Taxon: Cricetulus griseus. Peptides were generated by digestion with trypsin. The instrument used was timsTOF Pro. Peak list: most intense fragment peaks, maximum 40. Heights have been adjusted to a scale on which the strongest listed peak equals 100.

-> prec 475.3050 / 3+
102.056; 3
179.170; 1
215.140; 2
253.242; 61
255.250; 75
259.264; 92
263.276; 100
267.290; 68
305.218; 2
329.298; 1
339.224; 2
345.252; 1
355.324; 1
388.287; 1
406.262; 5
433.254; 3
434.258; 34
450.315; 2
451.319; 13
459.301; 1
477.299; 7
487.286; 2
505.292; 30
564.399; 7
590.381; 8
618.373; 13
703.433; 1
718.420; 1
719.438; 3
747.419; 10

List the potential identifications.
* [TMTpro]-EALELLK[TMTpro]: 0.95

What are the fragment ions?
immonium E 102.056; a1+ 406.262; b1+ 434.258; y1+ 451.319; a2+ 477.299; b2-H2O+ 487.286; b2+ 505.292; y2+ 564.399; a3+ 590.381; b3+ 618.373; b4+ 747.419